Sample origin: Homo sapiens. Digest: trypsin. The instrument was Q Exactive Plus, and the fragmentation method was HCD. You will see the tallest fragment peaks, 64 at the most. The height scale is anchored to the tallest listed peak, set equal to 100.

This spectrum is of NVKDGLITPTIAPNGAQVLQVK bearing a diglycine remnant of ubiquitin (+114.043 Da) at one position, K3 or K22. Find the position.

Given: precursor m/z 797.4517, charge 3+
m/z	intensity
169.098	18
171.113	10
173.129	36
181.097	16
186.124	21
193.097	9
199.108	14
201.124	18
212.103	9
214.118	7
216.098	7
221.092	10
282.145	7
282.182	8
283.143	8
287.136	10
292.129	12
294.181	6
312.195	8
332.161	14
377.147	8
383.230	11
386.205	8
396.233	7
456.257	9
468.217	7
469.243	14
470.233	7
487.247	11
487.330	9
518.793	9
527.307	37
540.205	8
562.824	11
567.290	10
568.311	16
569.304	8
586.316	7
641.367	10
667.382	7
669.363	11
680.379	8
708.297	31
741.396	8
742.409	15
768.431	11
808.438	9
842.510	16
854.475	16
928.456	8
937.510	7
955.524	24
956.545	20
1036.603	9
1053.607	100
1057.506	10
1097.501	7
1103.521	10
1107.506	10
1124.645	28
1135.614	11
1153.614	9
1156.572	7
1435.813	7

The site is K3, and the peptide is written NVK[GG]DGLITPTIAPNGAQVLQVK. On the basis of y(10)^2 at 527.307, y(10) at 1053.607 and y(11) at 1124.645, the site that fits is K3, not K22.

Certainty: 0.99
Interpreted peaks: 1053.607 [y(10)], 527.307 [y(10)^2], 1124.645 [y(11)], 955.524 [b(8)], 186.124 [a(2)], 956.545 [y(9)], 169.098 [int AP], 854.475 [b(7)], 568.311 [b(10)-H2O^2], 181.097 [int TP-H2O], 842.510 [y(8)], 199.108 [int TP], 383.230 [int PTIA], 562.824 [y(11)^2], 1135.614 [b(10)-H2O], 171.113 [int GL], 567.290 [int PNGAQV], 456.257 [b(3)], 1153.614 [b(10)], 487.330 [y(4)], 212.103 [int PN], 518.793 [y(10)-NH3^2], 741.396 [b(6)], 282.182 [int IAP], 214.118 [b(2)], 1435.813 [y(14)], 937.510 [b(8)-H2O], 468.217 [int PNGAQ]